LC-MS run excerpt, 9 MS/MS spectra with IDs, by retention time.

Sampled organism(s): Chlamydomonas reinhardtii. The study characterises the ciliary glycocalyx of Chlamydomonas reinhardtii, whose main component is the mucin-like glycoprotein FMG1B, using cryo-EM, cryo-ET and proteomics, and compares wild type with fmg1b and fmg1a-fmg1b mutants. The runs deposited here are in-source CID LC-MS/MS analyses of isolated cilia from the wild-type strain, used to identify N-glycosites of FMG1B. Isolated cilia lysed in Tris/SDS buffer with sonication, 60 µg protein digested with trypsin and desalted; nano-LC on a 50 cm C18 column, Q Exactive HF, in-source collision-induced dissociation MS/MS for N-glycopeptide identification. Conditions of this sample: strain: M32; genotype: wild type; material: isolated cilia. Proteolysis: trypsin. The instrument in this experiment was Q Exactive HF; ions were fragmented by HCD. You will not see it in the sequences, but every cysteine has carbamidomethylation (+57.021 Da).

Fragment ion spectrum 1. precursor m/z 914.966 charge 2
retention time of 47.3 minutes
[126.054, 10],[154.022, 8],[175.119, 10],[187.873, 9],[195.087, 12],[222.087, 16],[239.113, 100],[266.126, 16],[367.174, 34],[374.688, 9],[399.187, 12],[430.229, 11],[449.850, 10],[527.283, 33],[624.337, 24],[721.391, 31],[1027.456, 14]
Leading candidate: THQPTVASQASPPPPDAK (strong)
Matched intensity: 69%; Protein match: Uncharacterized protein (CHLRE_09g387912v5, A0A2K3DDV8)
Fragment matches:
- y4, 430.229
- y5, 527.283
- y6, 624.337
- y7, 721.391
- b2, 239.113
- b3, 367.174
- internal-HQ, 266.126

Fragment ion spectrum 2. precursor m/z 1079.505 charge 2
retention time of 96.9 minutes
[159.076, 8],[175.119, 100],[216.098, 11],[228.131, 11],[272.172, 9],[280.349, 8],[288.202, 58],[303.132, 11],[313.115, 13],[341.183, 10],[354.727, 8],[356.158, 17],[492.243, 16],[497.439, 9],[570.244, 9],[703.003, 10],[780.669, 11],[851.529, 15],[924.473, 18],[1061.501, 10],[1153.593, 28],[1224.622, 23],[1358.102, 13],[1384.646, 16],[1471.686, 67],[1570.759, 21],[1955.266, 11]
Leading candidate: VDGGTSAVSCAGATGVYLTTDR (strong)
Matched intensity: 61%; Protein match: VWFA domain-containing protein (CHLRE_09g401900v5, A0A2K3DCR6)
Fragment matches:
- y1, 175.119
- y4, 492.243
- y8, 924.473
- y11, 1153.593
- y12, 1224.622
- y13, 1384.646
- y14, 1471.686
- y15, 1570.759
- b7-H2O, 570.244
- internal-GT, 159.076
- internal-GGT, 216.098
- internal-GGTS, 303.132

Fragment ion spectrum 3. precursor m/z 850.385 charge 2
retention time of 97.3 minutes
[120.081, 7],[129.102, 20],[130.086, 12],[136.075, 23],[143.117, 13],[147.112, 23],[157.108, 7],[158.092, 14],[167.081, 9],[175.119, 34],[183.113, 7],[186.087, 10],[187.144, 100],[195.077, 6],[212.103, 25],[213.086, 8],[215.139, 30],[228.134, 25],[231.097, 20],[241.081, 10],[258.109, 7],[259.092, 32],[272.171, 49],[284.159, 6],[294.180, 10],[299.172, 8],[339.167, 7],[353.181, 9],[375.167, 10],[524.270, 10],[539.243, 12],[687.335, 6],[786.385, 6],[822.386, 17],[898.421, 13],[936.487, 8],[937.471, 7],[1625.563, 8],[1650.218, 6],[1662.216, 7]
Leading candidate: EEINAMNPNYTEFK (strong)
Matched intensity: 34%
Fragment matches:
- y1, 147.112
- y2, 294.180
- y4, 524.270
- y5, 687.335
- y7, 898.421
- b2, 259.092
- y1-H2O, 129.102
- y1-NH3, 130.086
- b2-H2O, 241.081
- b5-H2O, 539.243
- a2, 231.097
- internal-INA, 299.172
- internal-PNY, 375.167
- imm F, 120.081
- imm Y, 136.075

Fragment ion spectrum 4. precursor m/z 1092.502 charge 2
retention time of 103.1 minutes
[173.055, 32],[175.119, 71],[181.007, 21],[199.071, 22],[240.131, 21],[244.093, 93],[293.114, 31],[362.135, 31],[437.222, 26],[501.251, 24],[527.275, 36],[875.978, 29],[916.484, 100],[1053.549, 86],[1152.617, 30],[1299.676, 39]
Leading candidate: DGAYYEGEFVHGEIVGQGTR (strong)
Matched intensity: 75%; Protein match: Uncharacterized protein (CHLRE_16g688650v5, A0A2K3CU52)
Fragment matches:
- y1, 175.119
- y9, 916.484
- y10, 1053.549
- y10(2+), 527.275
- y11, 1152.617
- y12, 1299.676
- b2, 173.055
- b3, 244.093
- internal-YE, 293.114

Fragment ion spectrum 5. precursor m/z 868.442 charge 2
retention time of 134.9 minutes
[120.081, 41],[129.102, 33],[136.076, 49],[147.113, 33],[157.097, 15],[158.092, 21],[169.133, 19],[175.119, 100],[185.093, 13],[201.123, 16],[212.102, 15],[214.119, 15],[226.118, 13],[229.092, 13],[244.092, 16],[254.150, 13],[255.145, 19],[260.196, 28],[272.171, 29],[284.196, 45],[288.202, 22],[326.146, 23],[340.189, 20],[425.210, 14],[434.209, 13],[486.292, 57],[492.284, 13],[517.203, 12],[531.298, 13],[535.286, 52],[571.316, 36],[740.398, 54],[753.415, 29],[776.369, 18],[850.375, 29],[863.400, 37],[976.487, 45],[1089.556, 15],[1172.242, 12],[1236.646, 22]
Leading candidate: LSNGGAFLLSGGMGGELR (very strong)
Matched intensity: 32%; Protein match: Uncharacterized protein (CHLRE_17g728650v5, A0A2K3CQT7)
Fragment matches:
- y1, 175.119
- y2, 288.202
- y8, 776.369
- y9, 863.400
- y10, 976.487
- y12, 1236.646
- b2, 201.123
- y1-NH3, 158.092
- internal-NGG, 229.092
- internal-GGE, 244.092
- imm F, 120.081

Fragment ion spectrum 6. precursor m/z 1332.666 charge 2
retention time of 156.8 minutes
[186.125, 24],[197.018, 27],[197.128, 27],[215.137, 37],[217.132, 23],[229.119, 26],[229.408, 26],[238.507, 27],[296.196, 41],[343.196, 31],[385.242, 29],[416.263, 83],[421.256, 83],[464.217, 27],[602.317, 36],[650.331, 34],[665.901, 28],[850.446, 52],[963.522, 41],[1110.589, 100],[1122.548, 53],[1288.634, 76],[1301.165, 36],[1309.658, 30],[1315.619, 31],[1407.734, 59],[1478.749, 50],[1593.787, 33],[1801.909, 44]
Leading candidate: ITVAAQQSAHDAVM[Oxidation]DFILSGGDFVR (strong)
Matched intensity: 50%
Fragment matches:
- y3, 421.256
- y6, 650.331
- y8, 850.446
- y9, 963.522
- y10, 1110.589
- b2, 215.137
- b4, 385.242
- b11, 1122.548
- y14-CH4SO, 1478.749
- y15-CH4SO, 1593.787
- b2-H2O, 197.128
- b3-H2O, 296.196
- internal-TVAA, 343.196

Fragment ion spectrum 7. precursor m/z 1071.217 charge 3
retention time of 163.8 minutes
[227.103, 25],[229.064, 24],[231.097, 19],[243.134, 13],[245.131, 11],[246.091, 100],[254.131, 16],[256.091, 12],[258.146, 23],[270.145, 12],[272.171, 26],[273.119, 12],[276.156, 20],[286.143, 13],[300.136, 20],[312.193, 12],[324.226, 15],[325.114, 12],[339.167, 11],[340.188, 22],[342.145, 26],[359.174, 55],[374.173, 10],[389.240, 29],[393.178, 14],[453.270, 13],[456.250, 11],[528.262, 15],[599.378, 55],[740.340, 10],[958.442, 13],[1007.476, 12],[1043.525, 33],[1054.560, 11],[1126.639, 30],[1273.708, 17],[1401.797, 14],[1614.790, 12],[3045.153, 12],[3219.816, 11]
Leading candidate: NMLSSQGSFTETELGEVKFPEISTPILEK (strong)
Matched intensity: 68%; Protein match: Elongin-C (CHLRE_01g061442v5, A8JCS9)
Fragment matches:
- y2, 276.156
- y3, 389.240
- y5, 599.378
- y10, 1126.639
- y11, 1273.708
- y12, 1401.797
- b2, 246.091
- b3, 359.174
- y2-H2O, 258.146
- b2-NH3, 229.064
- b3-NH3, 342.145
- internal-PE, 227.103
- internal-TE, 231.097
- internal-EL, 243.134
- internal-ML, 245.131
- internal-SQG, 273.119
- internal-TPI, 312.193
- internal-PIL, 324.226
- internal-PEI, 340.188
- internal-FPE, 374.173
- internal-GSFT, 393.178
- internal-PILE, 453.270

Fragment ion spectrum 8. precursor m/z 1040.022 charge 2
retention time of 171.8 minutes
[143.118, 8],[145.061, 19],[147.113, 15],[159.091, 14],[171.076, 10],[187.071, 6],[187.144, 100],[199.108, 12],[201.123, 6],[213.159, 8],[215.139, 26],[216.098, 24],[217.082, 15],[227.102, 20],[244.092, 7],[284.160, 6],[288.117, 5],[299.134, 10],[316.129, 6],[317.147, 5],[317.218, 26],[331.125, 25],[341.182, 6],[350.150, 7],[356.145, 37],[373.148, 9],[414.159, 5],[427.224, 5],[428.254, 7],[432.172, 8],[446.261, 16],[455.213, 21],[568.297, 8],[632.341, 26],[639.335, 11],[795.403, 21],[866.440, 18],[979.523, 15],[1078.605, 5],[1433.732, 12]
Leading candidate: TISGADTPEEVLAYWEGLK (very strong)
Matched intensity: 91%
Fragment matches:
- y1, 147.113
- y3, 317.218
- y4, 446.261
- y5, 632.341
- y6, 795.403
- y7, 866.440
- y8, 979.523
- y12, 1433.732
- b2, 215.139
- y4-H2O, 428.254
- b3-H2O, 284.160
- b4-H2O, 341.182
- a2, 187.144
- internal-SG, 145.061
- internal-AD, 187.071
- internal-TP, 199.108
- internal-IS, 201.123
- internal-VL, 213.159
- internal-SGA, 216.098
- internal-DT, 217.082
- internal-PE, 227.102
- internal-GAD, 244.092
- internal-ADT, 288.117
- internal-WE, 316.129
- internal-SGAD, 331.125
- internal-YW, 350.150
- internal-PEE, 356.145
- internal-WEG, 373.148
- internal-PEEV, 455.213
- internal-PEEVL, 568.297
- internal-PEEVLA, 639.335
- imm W, 159.091

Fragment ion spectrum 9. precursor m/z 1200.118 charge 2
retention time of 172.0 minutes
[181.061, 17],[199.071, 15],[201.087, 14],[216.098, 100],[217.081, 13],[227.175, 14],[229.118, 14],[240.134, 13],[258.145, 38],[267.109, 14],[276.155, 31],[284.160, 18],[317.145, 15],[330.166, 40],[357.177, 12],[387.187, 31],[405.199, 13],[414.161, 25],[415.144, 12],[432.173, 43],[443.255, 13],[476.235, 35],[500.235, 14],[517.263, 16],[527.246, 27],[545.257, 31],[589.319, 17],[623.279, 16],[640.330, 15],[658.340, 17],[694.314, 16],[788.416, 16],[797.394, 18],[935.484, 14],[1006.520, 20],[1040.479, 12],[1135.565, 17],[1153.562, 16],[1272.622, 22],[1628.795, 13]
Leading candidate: SQTDLLIDQLHEAFAQLAEEK (very strong)
Matched intensity: 84%
Fragment matches:
- y2, 276.155
- y3, 405.199
- y4, 476.235
- y5, 589.319
- y7, 788.416
- y8, 935.484
- y9, 1006.520
- y10, 1135.565
- y11, 1272.622
- y14, 1628.795
- b2, 216.098
- b3, 317.145
- b4, 432.173
- b5, 545.257
- b6, 658.340
- y2-H2O, 258.145
- y3-H2O, 387.187
- b2-NH3, 199.071
- b4-H2O, 414.161
- b4-NH3, 415.144
- b5-H2O, 527.246
- b6-H2O, 640.330
- b14-H2O(2+), 797.394
- a5, 517.263
- internal-EA, 201.087
- internal-TD, 217.081
- internal-LL, 227.175
- internal-DL, 229.118
- internal-HE, 267.109
- internal-TDL, 330.166
- internal-IDQ, 357.177